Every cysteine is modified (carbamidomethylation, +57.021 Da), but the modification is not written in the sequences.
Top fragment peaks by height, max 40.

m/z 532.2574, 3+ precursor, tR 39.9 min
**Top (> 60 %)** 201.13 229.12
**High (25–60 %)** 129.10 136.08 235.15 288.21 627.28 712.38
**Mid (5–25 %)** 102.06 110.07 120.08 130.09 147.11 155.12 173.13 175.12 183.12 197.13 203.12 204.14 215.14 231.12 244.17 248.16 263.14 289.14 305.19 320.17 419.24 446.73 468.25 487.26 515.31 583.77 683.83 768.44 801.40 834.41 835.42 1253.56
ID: VEISSDS(fo)HPFYTGK
Match confidence: 45%
Other possibilities: VEISS(fo)DSHPFYTGK (prob. 40%)
Localization is not certain.
Species: Brochothrix thermosphacta
Matched peaks under the best match:
102.06  Imm-E
110.07  Imm-H
120.08  Imm-F
129.10  y1-H2O
130.09  y1-NH3
136.08  Imm-Y
147.11  y1
201.13  a2
204.14  y2
229.12  b2
305.19  y3
468.25  y4
583.77  y10^2
627.28  y11^2
683.83  y12^2
712.38  y6
1253.56  y11

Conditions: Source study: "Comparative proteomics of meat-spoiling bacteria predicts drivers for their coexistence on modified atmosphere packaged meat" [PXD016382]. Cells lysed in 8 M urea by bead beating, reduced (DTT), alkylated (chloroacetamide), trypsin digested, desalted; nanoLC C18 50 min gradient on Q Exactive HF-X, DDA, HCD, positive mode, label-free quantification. Sample conditions: material: bacterial cells; medium: meat simulation medium; time: exponential growth phase. Protease for the digest: trypsin. Peptides were fragmented with HCD and the spectra were recorded on Q Exactive HF-X.